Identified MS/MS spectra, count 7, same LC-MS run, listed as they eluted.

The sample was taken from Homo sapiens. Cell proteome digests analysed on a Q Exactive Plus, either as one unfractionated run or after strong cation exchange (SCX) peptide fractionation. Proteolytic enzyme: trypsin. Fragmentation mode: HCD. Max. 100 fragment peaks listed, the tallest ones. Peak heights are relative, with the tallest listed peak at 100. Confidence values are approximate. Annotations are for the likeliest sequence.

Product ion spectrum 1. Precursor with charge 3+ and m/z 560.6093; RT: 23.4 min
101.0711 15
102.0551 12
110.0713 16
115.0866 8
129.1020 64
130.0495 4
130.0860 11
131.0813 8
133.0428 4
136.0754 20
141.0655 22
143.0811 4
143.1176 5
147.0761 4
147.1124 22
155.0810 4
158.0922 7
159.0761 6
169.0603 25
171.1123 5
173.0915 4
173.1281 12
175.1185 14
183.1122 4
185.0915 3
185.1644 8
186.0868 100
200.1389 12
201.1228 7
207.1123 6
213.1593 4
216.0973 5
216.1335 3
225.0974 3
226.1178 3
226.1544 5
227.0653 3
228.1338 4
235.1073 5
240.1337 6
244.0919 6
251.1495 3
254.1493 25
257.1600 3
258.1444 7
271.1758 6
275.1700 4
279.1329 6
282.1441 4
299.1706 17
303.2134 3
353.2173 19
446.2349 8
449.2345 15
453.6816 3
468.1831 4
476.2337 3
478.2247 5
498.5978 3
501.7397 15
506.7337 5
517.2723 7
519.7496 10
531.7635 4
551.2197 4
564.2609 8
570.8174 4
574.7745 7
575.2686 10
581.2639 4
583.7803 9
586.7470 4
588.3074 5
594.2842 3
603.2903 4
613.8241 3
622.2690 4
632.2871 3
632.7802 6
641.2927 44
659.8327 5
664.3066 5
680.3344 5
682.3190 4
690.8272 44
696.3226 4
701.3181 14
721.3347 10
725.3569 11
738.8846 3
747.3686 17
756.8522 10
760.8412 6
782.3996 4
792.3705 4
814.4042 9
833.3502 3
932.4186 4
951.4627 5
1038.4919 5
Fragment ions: 101.0711 [Imm-Q]; 110.0713 [Imm-H]; 129.1020 [y1-H2O]; 130.0860 [y1-NH3]; 147.1124 [y1]; 158.0922 [a2]; 169.0603 [b2-NH3]; 173.0915 [y3-NH3++]; 185.1644 [internal IV-CO]; 186.0868 [b2]; 200.1389 [internal NI-CO]; 213.1593 [internal IV]; 216.0973 [internal QS]; 225.0974 [internal SH]; 228.1338 [internal NI]; 244.0919 [internal DQ]; 251.1495 [internal HL]; 257.1600 [y2-H2O]; 258.1444 [y2-NH3]; 271.1758 [a3]; 275.1700 [y2]; 282.1441 [b3-NH3]; 299.1706 [b3]; 449.2345 [y4]; 468.1831 [internal DQSH]; 476.2337 [y8++]; 519.7496 [y9++]; 564.2609 [y5]; 574.7745 [y10-H2O++]; 575.2686 [y10-NH3++]; 583.7803 [y10++]; 632.2871 [y11-H2O++]; 632.7802 [y11-NH3++]; 641.2927 [y11++]; 682.3190 [y12-NH3++]; 690.8272 [y12++]; 701.3181 [y6]; 747.3686 [y13++]; 814.4042 [y7]; 951.4627 [y8]; 1038.4919 [y9]
Peptide: ANIVDQSHLHDSSQK as its M+1 isotope (highly likely)

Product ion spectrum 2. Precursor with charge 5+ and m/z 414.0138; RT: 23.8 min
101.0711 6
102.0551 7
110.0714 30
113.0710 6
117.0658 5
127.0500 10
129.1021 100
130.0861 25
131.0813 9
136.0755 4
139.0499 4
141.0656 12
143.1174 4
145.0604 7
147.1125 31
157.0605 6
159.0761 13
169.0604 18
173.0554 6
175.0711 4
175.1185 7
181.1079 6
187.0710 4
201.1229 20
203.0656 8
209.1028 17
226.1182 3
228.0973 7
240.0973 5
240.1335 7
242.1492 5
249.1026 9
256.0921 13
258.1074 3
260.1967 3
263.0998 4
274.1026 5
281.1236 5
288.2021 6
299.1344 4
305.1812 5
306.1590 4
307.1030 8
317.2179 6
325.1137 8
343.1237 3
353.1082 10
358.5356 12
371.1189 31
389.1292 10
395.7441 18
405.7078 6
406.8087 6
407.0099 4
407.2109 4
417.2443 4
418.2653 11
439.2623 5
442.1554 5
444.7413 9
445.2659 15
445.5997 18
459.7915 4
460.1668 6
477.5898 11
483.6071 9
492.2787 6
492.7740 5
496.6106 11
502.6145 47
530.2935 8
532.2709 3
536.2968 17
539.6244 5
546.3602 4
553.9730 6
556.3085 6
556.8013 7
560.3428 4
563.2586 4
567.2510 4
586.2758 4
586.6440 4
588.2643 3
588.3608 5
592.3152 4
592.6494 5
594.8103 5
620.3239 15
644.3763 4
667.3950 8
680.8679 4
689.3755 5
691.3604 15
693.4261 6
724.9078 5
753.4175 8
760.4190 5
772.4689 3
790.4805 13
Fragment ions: 102.0551 [a1]; 129.1021 [y1-H2O]; 130.0861 [y1-NH3]; 147.1125 [y1]; 159.0761 [a2]; 169.0604 [b2-H2O]; 187.0710 [b2]; 201.1229 [y4-NH3++]; 256.0921 [b3-H2O]; 260.1967 [y2]; 274.1026 [b3]; 317.2179 [y3]; 371.1189 [b4-H2O]; 389.1292 [b4]; 395.7441 [y7++]; 418.2653 [y4]; 442.1554 [b5-H2O]; 445.2659 [y12+++]; 445.5997 [y12+++ M+1]; 459.7915 [y8++]; 460.1668 [b5]; 483.6071 [y13+++]; 502.6145 [y14+++]; 536.2968 [y15+++]; 546.3602 [y5]; 588.3608 [y10++]; 644.3763 [internal PFKTGL]; 667.3950 [y12++]; 693.4261 [y6]; 724.9078 [y13++]; 753.4175 [y14++]; 772.4689 [y7-H2O]; 790.4805 [y7]
Peptide: EGSDATGDGTKEKPFKTGLK (almost certain)

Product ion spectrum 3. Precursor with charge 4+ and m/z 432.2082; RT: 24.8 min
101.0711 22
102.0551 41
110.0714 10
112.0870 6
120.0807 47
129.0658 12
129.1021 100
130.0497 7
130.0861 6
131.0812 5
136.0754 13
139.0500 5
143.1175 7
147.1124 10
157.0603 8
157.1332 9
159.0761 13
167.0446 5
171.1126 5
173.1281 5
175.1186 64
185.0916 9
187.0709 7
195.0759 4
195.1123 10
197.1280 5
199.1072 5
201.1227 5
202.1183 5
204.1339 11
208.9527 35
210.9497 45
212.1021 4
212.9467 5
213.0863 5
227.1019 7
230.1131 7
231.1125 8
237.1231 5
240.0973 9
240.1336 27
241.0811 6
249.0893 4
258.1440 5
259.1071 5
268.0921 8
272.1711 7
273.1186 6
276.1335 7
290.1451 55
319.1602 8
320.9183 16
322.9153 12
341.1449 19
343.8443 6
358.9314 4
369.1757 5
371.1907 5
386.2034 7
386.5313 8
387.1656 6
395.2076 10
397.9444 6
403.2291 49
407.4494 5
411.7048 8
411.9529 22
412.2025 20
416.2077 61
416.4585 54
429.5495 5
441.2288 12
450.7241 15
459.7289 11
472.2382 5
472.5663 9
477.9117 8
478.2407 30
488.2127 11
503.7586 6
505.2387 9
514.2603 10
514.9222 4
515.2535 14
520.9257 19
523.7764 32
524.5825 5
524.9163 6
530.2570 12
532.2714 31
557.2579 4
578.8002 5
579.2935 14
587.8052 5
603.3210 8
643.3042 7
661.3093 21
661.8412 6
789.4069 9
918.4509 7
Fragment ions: 101.0711 [Imm-Q]; 102.0551 [Imm-E]; 112.0870 [Imm-R-NH3]; 120.0807 [Imm-F]; 175.1186 [y1]; 202.1183 [y3++]; 213.0863 [b2-CH4SO]; 249.0893 [a2]; 273.1186 [y2-NH3]; 290.1451 [y2]; 341.1449 [b3-CH4SO]; 386.2034 [y3-NH3]; 395.2076 [y6++]; 403.2291 [y3]; 416.2077 [precursor-CH4SO++++]; 416.4585 [precursor-CH4SO++++ M+1]; 441.2288 [y10+++]; 450.7241 [y7-H2O++]; 459.7289 [y7++]; 488.2127 [b4-CH4SO]; 514.2603 [y4-H2O]; 523.7764 [y8++]; 532.2714 [y4]; 578.8002 [y9-H2O++]; 579.2935 [y9-NH3++]; 587.8052 [y9++]; 643.3042 [y5-H2O]; 661.3093 [y5]; 789.4069 [y6]; 918.4509 [y7]
Peptide: M[Oxidation]EQFQKEKEELDR (almost certain)

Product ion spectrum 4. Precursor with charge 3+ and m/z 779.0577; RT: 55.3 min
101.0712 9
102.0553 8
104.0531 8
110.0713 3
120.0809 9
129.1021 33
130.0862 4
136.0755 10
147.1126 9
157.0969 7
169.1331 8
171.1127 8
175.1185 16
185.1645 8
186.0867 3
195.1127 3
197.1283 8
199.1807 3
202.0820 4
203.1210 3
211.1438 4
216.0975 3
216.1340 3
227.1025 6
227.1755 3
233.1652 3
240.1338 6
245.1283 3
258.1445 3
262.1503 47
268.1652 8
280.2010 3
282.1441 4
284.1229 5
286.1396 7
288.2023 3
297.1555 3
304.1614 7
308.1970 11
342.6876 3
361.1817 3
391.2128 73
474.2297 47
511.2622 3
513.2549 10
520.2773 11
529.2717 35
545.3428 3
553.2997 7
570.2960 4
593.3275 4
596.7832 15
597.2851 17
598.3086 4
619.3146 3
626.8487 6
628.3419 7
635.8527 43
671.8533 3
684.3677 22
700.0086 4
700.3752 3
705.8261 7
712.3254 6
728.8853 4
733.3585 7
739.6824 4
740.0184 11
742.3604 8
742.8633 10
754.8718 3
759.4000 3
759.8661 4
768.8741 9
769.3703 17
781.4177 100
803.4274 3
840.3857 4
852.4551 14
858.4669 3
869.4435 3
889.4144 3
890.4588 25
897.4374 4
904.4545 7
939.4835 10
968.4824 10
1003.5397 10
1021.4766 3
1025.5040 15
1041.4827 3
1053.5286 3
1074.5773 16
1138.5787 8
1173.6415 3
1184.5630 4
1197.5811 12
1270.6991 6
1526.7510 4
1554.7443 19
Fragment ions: 171.1127 [internal GL]; 175.1185 [y1]; 195.1127 [internal PP]; 202.0820 [internal SN]; 211.1438 [internal PI]; 216.0975 [internal SAG]; 240.1338 [internal LGS-H2O]; 245.1283 [y2-NH3]; 258.1445 [internal LGS]; 262.1503 [y2]; 282.1441 [internal PPS]; 286.1396 [internal SPT]; 308.1970 [internal PPI]; 342.6876 [y6++]; 391.2128 [y7++]; 474.2297 [y4]; 511.2622 [b5-H2O]; 513.2549 [b11++]; 520.2773 [internal PPIPD]; 529.2717 [b5]; 598.3086 [b13++]; 684.3677 [y6]; 733.3585 [b16-H2O++]; 742.3604 [b16++]; 742.8633 [b16++ M+1]; 754.8718 [y16-NH3++]; 768.8741 [b17-H2O++]; 769.3703 [b17-NH3++]; 781.4177 [y7]; 852.4551 [y8]; 869.4435 [a9]; 897.4374 [b9]; 939.4835 [y9]; 968.4824 [b10]; 1025.5040 [b11]; 1053.5286 [y10]; 1138.5787 [b12]; 1197.5811 [y12]; 1526.7510 [a17]; 1554.7443 [b17]
Peptide: SRSPTPPSSAGLGSNSAPPIPDSR (almost certain)

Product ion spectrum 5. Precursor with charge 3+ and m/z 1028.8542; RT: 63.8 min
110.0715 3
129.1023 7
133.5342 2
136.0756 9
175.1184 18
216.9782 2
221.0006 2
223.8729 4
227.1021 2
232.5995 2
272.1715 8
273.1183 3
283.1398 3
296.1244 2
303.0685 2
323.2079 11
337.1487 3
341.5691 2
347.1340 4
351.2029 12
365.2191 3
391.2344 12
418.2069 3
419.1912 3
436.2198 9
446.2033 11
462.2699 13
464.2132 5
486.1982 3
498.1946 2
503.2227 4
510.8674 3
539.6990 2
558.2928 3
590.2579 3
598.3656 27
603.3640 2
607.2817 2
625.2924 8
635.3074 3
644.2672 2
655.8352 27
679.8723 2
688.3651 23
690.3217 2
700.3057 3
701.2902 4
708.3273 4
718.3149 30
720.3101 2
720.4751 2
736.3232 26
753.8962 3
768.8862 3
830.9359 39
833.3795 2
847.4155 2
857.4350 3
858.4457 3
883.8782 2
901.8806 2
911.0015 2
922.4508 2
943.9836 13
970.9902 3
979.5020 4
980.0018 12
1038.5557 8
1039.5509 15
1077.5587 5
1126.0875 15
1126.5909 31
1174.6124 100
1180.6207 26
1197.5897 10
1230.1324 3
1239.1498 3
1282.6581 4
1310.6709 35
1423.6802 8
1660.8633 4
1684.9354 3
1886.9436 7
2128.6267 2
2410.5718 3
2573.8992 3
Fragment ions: 136.0756 [Imm-Y]; 175.1184 [y1]; 227.1021 [internal PE]; 273.1183 [internal GSQ]; 347.1340 [b4-H2O]; 351.2029 [internal PGPV]; 365.2191 [internal PPVA]; 391.2344 [internal PPPV]; 436.2198 [a5]; 446.2033 [b5-H2O]; 462.2699 [internal PPPVA]; 464.2132 [b5]; 503.2227 [b6-H2O]; 590.2579 [b7-H2O]; 598.3656 [y5]; 655.8352 [y12++]; 708.3273 [a8]; 718.3149 [b8-H2O]; 736.3232 [b8]; 753.8962 [y14++]; 830.9359 [y16++]; 833.3795 [b9]; 943.9836 [y18++]; 970.9902 [y19-NH3++]; 979.5020 [y19++]; 980.0018 [y19++ M+1]; 1039.5509 [y9]; 1077.5587 [y21++]; 1126.0875 [y22++]; 1126.5909 [y10]; 1174.6124 [y23++]; 1197.5897 [b13]; 1230.1324 [y24-NH3++]; 1310.6709 [y12]; 1423.6802 [b15]; 1660.8633 [y16]; 1886.9436 [y18]
Peptide: YGGSVGSQPPPVAPEPGPVPSSPSQEPPTKR as its M+1 isotope (highly likely)

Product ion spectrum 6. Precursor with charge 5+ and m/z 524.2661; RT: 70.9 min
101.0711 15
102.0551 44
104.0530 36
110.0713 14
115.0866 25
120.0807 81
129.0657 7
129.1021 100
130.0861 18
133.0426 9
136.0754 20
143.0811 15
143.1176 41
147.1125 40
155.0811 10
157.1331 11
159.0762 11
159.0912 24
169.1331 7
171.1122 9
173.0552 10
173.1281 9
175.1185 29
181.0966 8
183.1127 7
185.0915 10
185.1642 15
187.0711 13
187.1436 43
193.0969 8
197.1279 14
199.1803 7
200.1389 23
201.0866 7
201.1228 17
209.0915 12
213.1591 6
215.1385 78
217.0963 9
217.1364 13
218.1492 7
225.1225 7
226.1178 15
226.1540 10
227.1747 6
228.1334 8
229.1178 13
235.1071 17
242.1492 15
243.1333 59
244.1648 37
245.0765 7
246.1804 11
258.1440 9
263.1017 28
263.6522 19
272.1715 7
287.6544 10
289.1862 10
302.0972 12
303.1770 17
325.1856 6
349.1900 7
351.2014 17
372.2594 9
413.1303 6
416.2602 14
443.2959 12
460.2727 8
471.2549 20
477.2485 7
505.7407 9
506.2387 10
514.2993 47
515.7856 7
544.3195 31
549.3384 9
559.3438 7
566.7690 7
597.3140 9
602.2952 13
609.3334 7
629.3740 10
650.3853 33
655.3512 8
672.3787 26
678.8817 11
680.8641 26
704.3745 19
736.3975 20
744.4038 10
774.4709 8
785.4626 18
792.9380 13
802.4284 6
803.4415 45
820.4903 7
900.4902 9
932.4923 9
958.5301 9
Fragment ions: 102.0551 [Imm-E]; 104.0530 [Imm-M]; 115.0866 [a2]; 129.1021 [y1-H2O]; 130.0861 [y1-NH3]; 143.0811 [b2]; 147.1125 [y1]; 159.0912 [Imm-W]; 226.1540 [y2-H2O]; 244.1648 [y2]; 302.0972 [internal EDG]; 372.2594 [y3]; 443.2959 [y4]; 471.2549 [b5]; 602.2952 [b6]; 629.3740 [y5]; 678.8817 [y12++]; 736.3975 [y13++]; 744.4038 [y6]; 792.9380 [y14++]; 958.5301 [y8]
Peptide: AAKEAMEDGEIDGNKVTLDWAKPK as its M+1 isotope (highly likely)

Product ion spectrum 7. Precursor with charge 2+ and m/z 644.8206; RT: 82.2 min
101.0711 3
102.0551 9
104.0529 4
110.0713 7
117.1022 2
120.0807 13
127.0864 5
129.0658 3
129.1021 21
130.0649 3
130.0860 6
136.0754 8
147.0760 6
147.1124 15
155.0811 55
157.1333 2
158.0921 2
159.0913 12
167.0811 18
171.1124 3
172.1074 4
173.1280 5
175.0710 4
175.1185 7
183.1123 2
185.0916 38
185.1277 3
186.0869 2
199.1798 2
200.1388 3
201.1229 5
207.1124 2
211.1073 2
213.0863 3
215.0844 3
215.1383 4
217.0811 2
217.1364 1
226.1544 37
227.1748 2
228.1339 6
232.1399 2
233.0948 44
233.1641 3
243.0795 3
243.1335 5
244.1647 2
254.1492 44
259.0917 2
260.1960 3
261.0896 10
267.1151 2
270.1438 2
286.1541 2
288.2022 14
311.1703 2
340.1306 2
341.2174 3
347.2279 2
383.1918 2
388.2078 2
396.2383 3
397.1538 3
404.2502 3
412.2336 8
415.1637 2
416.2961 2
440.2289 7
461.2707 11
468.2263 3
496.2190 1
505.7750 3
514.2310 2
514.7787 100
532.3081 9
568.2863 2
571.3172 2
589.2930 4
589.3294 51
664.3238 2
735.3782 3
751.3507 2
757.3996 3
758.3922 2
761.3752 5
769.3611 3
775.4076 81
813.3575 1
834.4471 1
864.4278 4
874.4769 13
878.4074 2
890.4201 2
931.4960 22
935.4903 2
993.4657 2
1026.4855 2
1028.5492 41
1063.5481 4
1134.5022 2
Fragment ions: 101.0711 [internal GA-CO]; 102.0551 [a1]; 104.0529 [Imm-M]; 127.0864 [internal PG-CO]; 129.0658 [internal GA]; 129.1021 [y1-H2O]; 130.0860 [y1-NH3]; 147.1124 [y1]; 155.0811 [internal PG]; 159.0913 [Imm-W]; 173.1280 [internal SL-CO]; 183.1123 [internal SL-H2O]; 186.0869 [internal GAG]; 201.1229 [internal SL]; 233.0948 [a2]; 243.0795 [b2-H2O]; 254.1492 [internal PGV]; 260.1960 [y2]; 261.0896 [b2]; 286.1541 [internal VW]; 340.1306 [b3-H2O]; 347.2279 [y3]; 388.2078 [y8++]; 397.1538 [b4-H2O]; 404.2502 [y4]; 415.1637 [b4]; 440.2289 [internal PGVW]; 461.2707 [y5]; 496.2190 [b5-H2O]; 505.7750 [y11-H2O++]; 514.2310 [b5]; 514.7787 [y11++]; 532.3081 [y6]; 568.2863 [internal PGVWGA]; 571.3172 [y7-H2O]; 589.3294 [y7]; 757.3996 [y8-H2O]; 775.4076 [y8]; 874.4769 [y9]; 931.4960 [y10]; 1028.5492 [y11]
Peptide: EMPGVWGAGGSLK (almost certain)